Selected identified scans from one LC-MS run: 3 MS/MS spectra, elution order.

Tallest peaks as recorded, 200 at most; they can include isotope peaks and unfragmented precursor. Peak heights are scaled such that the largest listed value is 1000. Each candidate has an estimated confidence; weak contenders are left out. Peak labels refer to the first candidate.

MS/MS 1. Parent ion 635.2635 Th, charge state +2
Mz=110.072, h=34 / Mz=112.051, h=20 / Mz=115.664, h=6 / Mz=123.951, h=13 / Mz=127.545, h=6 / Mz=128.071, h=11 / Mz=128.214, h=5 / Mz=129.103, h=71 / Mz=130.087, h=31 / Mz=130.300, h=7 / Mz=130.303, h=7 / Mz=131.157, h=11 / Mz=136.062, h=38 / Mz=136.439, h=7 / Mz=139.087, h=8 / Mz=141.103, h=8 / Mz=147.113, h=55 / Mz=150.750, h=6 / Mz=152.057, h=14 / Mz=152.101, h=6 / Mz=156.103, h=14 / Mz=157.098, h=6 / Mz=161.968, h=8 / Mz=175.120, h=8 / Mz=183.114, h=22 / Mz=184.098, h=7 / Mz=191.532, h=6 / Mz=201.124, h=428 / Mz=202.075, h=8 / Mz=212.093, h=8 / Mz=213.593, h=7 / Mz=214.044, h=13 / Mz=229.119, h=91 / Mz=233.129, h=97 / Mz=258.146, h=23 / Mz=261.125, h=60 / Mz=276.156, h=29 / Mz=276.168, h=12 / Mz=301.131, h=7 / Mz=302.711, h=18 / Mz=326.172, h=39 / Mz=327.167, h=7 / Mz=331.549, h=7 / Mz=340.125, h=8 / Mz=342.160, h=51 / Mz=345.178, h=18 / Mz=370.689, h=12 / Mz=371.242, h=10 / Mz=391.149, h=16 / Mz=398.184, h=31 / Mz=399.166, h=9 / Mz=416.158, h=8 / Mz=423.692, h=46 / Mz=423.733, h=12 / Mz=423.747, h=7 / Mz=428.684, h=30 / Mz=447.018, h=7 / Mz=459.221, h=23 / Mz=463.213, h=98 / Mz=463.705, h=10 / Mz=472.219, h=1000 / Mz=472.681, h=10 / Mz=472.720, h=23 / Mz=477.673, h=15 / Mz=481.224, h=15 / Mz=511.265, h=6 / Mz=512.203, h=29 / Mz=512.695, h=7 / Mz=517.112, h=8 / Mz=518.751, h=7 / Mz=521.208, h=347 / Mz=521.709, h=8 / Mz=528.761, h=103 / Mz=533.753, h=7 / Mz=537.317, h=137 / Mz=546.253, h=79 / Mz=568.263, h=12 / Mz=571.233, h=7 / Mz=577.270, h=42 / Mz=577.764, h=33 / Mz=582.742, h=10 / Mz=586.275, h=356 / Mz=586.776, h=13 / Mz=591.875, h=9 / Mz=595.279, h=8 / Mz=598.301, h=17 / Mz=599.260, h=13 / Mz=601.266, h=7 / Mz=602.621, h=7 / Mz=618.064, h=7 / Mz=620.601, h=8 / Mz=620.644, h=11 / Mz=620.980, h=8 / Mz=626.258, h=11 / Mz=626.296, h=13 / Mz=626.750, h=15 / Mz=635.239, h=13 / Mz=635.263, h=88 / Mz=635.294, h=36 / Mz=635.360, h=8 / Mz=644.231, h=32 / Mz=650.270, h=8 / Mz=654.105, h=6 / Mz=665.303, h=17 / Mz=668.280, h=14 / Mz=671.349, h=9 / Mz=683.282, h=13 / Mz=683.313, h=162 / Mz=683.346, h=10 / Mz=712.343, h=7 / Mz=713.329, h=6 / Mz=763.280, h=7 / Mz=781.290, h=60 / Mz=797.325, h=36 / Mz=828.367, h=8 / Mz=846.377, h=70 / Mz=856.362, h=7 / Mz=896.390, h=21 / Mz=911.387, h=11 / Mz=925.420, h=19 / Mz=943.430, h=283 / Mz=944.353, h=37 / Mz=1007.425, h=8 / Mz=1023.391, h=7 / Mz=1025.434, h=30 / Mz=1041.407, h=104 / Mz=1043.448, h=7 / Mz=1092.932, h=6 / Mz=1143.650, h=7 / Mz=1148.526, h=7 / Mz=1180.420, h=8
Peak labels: 147.11 (y1 +K), 276.16 (y2 +E), 644.23 (y5 +SNS[+79.9663]), 781.29 (y6 +H), 391.15 (y6++), 944.35 (y7 +Y), 472.68 (y7++), 1041.41 (y8 +P), 521.21 (y8++), 229.12 (b2 +DL), 326.17 (b3 +P), 626.30 (b5 +YH), 713.33 (b6 +S), 129.10 (y1-H2O), 130.09 (y1-NH3), 258.15 (y2-H2O), 345.18 (y3-H3PO4), 459.22 (y4-H3PO4), 546.25 (y5-H3PO4), 683.31 (y6-H3PO4), 763.28 (y6-H2O), 342.16 (y6-H3PO4++), 846.38 (y7-H3PO4), 423.69 (y7-H3PO4++), 943.43 (y8-H3PO4), 1023.39 (y8-H2O), 472.22 (y8-H3PO4++), 512.20 (y8-H2O++), 512.70 (y8-NH3++), 528.76 (y9-H3PO4++), 896.39 (b8-H3PO4), 1025.43 (b9-H3PO4), 201.12 (a2), 598.30 (a5), 586.28 (p-H3PO4++), 626.26 (p-H2O++), 626.75 (p-NH3++), 635.26 (p++), 233.13 (PY-CO internal), 261.13 (PY internal), 301.13 (YH internal), 398.18 (PYH internal), 511.27 (LPYH internal), 599.26 (PYHSN internal), 110.07 (H immonium), 472.72 (y8-H3PO4++ 13C), 521.71 (y8++ 13C), 586.78 (p-H3PO4++ 13C)
Candidate sequences:
- DLPYHSNS[+79.9663]EK: 85%
- DLPYHS[+79.9663]NSEK: 15%
Bonds covered: 7 of 9 | From protein: Immunoglobulin-like domain-containing receptor 2 (ILDR2, Q71H61) | Position in protein: 609-618

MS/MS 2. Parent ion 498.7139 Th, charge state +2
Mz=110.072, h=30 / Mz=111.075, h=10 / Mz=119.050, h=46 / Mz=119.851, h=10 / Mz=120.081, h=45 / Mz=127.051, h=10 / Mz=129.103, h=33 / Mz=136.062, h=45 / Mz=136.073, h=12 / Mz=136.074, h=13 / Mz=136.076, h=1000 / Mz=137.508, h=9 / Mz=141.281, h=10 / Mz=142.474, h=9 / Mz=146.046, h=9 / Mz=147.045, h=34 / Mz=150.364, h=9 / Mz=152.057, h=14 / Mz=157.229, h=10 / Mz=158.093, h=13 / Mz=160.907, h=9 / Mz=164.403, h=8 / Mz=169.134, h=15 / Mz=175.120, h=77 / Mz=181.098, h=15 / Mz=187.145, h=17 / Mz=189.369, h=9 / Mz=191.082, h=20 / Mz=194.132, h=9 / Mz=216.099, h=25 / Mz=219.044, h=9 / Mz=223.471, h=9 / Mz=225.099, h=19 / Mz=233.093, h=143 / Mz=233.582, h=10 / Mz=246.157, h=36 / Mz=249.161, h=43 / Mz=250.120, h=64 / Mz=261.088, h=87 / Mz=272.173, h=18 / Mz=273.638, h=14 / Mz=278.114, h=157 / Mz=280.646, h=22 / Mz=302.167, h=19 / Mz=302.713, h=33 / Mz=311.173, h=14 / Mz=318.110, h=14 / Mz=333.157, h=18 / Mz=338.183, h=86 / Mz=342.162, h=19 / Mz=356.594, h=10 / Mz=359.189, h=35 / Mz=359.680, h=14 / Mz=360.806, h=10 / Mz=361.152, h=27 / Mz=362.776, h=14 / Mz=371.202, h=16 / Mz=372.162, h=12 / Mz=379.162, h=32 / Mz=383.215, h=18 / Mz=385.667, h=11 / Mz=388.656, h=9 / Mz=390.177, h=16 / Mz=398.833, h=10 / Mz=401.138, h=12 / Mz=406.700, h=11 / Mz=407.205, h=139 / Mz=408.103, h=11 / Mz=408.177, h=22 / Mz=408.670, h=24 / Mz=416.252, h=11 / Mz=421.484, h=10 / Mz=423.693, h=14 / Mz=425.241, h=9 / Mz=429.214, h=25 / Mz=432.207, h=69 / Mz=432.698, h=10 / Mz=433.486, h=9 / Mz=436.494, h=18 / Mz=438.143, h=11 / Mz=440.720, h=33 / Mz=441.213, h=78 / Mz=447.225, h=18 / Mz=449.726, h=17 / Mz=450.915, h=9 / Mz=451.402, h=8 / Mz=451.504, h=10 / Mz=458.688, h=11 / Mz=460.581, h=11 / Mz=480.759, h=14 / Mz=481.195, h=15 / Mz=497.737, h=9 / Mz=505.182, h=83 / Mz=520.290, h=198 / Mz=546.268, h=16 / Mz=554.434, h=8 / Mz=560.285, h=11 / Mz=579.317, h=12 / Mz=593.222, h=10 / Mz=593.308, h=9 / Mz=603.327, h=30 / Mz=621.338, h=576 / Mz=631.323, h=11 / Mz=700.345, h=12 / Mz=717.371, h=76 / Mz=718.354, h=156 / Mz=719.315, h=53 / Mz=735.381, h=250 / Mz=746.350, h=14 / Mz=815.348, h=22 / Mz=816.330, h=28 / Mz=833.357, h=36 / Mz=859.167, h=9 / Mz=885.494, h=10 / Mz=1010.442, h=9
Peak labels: 175.12 (y1 +R), 338.18 (y2 +Y), 505.18 (y3 +S[+79.9663]), 719.32 (y5 +TI), 833.36 (y6 +N), 278.11 (b2 +YN), 379.16 (b3 +T), 158.09 (y1-NH3), 407.21 (y3-H3PO4), 520.29 (y4-H3PO4), 621.34 (y5-H3PO4), 311.17 (y5-H3PO4++), 735.38 (y6-H3PO4), 815.35 (y6-H2O), 816.33 (y6-NH3), 408.18 (y6-H2O++), 408.67 (y6-NH3++), 261.09 (b2-NH3), 361.15 (b3-H2O), 250.12 (a2), 449.73 (p-H3PO4++), 216.10 (NT internal), 136.08 (Y immonium)
Candidate sequences:
- YNTIS[+79.9663]YR: 99%
Bonds covered: 6 of 6 | From protein: Ermin (ERMN, Q8TAM6) | Position in protein: 258-264

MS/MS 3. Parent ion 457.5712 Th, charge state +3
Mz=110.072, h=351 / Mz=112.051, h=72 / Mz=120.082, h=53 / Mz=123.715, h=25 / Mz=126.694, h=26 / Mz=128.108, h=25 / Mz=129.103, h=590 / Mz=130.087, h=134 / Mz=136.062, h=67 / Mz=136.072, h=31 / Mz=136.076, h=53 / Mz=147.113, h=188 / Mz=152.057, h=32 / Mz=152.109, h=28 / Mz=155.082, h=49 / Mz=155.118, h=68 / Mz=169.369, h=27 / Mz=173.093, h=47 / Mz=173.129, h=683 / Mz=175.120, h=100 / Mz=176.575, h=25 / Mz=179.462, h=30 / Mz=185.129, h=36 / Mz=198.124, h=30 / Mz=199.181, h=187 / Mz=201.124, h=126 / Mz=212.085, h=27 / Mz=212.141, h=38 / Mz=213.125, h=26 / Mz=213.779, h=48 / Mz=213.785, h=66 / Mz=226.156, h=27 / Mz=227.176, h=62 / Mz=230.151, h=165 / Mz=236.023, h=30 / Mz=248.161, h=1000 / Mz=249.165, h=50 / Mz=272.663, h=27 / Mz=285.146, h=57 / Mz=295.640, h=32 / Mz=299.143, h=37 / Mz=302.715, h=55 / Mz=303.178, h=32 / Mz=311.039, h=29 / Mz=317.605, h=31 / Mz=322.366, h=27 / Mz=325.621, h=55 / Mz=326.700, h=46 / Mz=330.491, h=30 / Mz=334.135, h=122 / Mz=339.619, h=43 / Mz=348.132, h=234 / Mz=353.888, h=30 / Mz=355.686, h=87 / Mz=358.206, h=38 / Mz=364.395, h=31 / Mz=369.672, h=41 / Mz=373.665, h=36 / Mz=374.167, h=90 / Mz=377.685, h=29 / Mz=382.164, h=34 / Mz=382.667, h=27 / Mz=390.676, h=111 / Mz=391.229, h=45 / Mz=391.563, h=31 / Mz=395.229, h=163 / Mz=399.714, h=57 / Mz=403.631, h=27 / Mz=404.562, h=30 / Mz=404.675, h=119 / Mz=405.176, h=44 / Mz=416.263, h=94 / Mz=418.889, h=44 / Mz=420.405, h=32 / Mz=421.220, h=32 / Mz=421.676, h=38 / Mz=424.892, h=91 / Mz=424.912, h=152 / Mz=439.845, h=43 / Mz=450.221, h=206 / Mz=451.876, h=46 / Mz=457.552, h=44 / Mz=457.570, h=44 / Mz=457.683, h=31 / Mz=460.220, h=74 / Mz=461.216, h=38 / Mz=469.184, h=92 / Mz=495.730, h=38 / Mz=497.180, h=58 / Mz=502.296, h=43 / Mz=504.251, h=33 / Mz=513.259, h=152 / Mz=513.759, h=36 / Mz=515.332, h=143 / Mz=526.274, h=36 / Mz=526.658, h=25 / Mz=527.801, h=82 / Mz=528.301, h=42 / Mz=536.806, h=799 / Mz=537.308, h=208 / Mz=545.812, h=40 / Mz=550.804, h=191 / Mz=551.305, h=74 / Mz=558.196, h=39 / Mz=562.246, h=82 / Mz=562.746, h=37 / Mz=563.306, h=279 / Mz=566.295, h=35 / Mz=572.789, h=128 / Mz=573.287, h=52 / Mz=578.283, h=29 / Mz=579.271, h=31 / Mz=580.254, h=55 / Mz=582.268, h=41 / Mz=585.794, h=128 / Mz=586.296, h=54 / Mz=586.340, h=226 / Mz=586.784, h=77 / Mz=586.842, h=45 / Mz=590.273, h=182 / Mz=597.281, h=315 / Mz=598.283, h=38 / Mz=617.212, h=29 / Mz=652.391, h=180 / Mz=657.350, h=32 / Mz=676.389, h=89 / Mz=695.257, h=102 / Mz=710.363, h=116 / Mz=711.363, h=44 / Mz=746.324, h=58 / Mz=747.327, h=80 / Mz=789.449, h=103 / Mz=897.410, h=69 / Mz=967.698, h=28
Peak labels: 175.12 (y1 +R), 303.18 (y2 +Q), 416.26 (y3 +L), 515.33 (y4 +V), 652.39 (y5 +H), 326.70 (y5++), 789.45 (y6 +H), 395.23 (y6++), 502.30 (y8++ +TL), 585.79 (y9++ +S[+79.9663]), 201.12 (b2 +TV), 536.81 (y9-H3PO4++), 586.34 (y10-H3PO4++), 173.13 (a2), 424.91 (p-H3PO4+++), 457.57 (p+++), 110.07 (H immonium), 537.31 (y9-H3PO4++ 13C), 586.30 (y9++ 13C), 586.84 (y10-H3PO4++ 13C)
Candidate sequences:
- TVS[+79.9663]TLHHVLQR: 95%
Bonds covered: 8 of 10 | From protein: Pyridoxal kinase (PDXK, O00764) | Position in protein: 259-269

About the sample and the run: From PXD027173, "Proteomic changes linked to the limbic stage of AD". Sample source (organism): Homo sapiens. Sample conditions: material: brain tissue, perirhinal cortex; clinical group: Alzheimer's disease (Braak stage III-IV); extract: Fe(III)-IMAC phosphopeptide enrichment. Digestion enzyme: trypsin. The measurements used Q Exactive HF as the mass spectrometer and HCD for fragmentation.